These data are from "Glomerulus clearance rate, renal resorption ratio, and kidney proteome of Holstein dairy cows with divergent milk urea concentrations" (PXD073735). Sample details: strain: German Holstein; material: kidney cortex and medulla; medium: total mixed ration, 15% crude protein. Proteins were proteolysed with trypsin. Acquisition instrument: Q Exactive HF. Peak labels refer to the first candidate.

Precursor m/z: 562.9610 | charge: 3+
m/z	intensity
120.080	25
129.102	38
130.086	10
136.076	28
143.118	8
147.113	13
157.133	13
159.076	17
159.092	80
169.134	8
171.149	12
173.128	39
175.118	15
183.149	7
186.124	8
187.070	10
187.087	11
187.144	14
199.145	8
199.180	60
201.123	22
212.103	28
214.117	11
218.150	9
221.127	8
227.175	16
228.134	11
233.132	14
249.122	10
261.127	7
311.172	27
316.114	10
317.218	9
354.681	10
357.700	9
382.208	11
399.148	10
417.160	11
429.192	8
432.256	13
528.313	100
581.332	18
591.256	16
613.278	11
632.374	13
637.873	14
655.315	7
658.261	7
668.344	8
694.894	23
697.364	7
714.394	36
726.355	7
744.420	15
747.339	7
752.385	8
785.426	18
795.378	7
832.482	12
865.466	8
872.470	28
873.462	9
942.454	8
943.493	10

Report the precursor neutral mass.
(m/z − 1.00728) × 3 = 1685.861 Da.

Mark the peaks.
129.102	y1-H2O
130.086	y1-NH3
147.113	y1
159.076	int. AS
159.092	immonium W
186.124	int. NV-CO
187.070	int. DA
199.180	a2
201.123	y2-NH3
212.103	int. PN
214.117	int. NV
218.150	y2
227.175	b2
311.172	int. PNV
316.114	int. DAE
317.218	y3
357.700	y6 2+
382.208	int. PNVA
417.160	int. DAET
528.313	y5
697.364	y6-NH3
714.394	y6
785.426	y7
943.493	y9

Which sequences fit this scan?
1) LIDAETTASAWPNVAK - very strong

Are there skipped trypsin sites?
Missed sites: 0.

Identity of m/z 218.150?
It is y2 at m/z 218.150: the last 2 residues (AK), charge 1+.

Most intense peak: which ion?
At m/z 528.313: y5, corresponding to the last 5 residues (PNVAK), charge 1+.